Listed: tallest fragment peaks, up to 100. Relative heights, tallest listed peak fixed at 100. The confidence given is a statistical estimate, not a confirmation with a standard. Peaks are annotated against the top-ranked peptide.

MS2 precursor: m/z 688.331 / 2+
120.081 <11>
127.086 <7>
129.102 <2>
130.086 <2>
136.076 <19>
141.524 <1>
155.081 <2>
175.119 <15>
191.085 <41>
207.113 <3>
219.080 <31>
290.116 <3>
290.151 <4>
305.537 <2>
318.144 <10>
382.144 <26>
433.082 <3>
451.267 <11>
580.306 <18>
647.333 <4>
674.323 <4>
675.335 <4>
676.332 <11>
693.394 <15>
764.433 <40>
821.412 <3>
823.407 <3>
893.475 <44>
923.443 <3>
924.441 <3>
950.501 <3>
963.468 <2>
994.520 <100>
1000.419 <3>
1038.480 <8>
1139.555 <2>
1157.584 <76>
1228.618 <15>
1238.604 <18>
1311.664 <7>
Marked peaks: 175.119 = y1; 451.267 = y3; 580.306 = y4; 693.394 = y5; 764.433 = y6; 893.475 = y7; 994.520 = y8; 1157.584 = y9; 1228.618 = y10; 219.080 = b2; 382.144 = b3; 155.081 = b2-CH4SO; 318.144 = b3-CH4SO; 191.085 = a2; 136.076 = imm(Y)
Possible identities:
  M(+15.99)AYTEAIEYLR [very high, 99%]
Modifications: oxidation on M1
Molecular formula: C61H94N14O20S
Theoretical neutral mass: 1374.6490 Da
Intensity explained: 80%
Residues the ladder does not order: Y9-L10

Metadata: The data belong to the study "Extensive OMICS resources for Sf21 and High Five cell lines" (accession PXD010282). Organisms in this study: Spodoptera frugiperda and Trichoplusia ni. Protease for the digest: trypsin. Charge deconvolution was applied to those fragments whose charge was readable.